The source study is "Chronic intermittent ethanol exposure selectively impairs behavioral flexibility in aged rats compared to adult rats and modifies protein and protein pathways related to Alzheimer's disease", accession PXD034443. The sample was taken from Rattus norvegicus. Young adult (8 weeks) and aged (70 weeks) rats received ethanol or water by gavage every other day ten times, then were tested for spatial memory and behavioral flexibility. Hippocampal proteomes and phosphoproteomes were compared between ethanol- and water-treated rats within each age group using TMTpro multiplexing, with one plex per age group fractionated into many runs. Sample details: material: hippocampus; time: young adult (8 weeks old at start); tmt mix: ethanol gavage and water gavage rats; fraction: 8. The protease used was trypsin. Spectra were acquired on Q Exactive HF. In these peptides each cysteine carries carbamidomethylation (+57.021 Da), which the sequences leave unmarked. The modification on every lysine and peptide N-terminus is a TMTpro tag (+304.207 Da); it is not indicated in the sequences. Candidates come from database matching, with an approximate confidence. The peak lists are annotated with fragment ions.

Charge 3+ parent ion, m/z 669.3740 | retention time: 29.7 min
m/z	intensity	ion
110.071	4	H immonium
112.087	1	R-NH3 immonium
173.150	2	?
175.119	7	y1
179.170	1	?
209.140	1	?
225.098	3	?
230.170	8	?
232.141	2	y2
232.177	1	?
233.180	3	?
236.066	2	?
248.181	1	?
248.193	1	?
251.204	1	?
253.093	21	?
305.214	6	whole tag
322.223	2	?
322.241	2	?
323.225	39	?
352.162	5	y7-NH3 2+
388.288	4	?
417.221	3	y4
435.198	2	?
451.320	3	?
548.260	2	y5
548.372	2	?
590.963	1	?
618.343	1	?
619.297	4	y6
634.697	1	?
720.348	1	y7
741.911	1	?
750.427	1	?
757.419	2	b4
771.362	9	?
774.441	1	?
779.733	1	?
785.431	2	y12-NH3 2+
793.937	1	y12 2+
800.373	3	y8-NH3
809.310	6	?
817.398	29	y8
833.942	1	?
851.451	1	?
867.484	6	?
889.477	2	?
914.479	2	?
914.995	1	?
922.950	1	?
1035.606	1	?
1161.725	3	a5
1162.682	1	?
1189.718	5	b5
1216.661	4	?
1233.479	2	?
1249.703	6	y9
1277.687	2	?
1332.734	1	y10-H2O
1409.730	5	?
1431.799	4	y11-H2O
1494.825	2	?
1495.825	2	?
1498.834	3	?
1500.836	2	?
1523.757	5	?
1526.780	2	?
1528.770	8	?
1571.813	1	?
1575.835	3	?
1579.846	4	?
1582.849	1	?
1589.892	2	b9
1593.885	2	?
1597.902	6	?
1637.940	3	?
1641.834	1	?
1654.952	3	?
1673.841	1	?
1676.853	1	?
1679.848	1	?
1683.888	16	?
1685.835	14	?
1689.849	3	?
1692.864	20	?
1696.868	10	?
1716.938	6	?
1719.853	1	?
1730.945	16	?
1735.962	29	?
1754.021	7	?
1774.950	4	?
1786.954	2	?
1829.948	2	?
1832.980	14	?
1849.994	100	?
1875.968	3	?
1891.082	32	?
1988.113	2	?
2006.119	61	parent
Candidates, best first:
* DHVTKPTAMGQGR - 0.90
Mods: only the fixed ones
Molecular formula: C73[13C]14H146N22[15N]4O25S
Explained intensity: 24%
Bonds covered: 9 of 12
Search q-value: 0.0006
Organism: Rattus norvegicus
Neutral mass: 2005.100 Da
Stretches of unproven order: H2-T4, G10-Q11